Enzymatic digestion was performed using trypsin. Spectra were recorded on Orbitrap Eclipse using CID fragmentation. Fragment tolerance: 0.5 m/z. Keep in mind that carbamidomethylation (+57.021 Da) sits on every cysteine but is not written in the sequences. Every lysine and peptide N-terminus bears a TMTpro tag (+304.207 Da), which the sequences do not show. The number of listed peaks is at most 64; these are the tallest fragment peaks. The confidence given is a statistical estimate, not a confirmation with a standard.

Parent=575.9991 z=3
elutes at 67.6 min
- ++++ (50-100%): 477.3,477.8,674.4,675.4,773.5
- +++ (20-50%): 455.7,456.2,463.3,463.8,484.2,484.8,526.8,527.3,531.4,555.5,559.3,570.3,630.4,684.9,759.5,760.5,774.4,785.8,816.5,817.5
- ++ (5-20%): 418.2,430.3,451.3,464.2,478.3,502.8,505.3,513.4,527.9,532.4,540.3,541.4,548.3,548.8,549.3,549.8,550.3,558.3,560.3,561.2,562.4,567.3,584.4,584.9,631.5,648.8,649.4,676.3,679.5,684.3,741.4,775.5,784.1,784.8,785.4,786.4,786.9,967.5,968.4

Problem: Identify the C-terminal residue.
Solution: Arginine, written R.

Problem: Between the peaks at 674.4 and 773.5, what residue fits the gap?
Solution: The peaks are 99.1 apart, matching valine (V) with residue mass 99.1.

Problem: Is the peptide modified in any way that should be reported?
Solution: No, nothing to report.

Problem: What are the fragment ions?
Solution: y4 430.3, y5 +E 559.3, y6 +D 674.4, y7 +V 773.5, y8^2+ +H 455.7, y9 +G 967.5, y9^2+ 484.2, y10^2+ +E 548.8, b1 +L 418.2, b2 +L 531.4, b3 +V 630.4, b4 +E 759.5, b5 +G 816.5, b6^2+ +H 477.3, b7^2+ +V 526.8, b8^2+ +D 584.4, b9^2+ +E 648.8, b10^2+ +A 684.3, b2-18 513.4, parent-18^3+ 570.3, y5 isotope 560.3, b3 isotope 631.5, y6 isotope 675.4

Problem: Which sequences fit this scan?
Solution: LLVEGHVDEAIAR (99%)